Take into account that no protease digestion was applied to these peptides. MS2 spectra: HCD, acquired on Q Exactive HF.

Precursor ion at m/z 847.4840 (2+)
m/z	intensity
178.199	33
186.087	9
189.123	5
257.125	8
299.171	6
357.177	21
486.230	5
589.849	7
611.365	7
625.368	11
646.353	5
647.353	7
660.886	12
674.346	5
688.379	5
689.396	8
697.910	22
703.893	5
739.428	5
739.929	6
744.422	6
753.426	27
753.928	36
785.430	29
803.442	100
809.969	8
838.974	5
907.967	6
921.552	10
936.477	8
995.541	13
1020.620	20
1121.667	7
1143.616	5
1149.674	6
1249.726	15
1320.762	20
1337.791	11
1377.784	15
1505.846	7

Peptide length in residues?
It has 17 residues.

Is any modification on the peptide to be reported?
Yes, it bears acetylation on the N-terminus.

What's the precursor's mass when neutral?
The expression (m/z − 1.00728) × 2 evaluates to 1692.953 Da.

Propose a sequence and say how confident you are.
[Acetyl]-AKDPVRVLVTGAAGQIG [confident, 99%]

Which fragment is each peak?
* 189.123 = y2
* 674.346 = y8
* 1337.791 = y14
* 357.177 = b3
* 921.552 = b8
* 1020.620 = b9
* 1121.667 = b10
* 589.849 = b11^2+
* 1249.726 = b12
* 625.368 = b12^2+
* 1320.762 = b13
* 660.886 = b13^2+
* 1377.784 = b14
* 689.396 = b14^2+
* 1505.846 = b15
* 753.426 = b15^2+
* 809.969 = b16^2+
* 299.171 = y3-H2O
* 744.422 = b15-H2O^2+
* 838.974 = precursor-NH3^2+
* 186.087 = int. GQ
* 257.125 = int. AGQ
* 753.928 = b15^2+ isotope

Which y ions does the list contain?
y2, y8 and y14.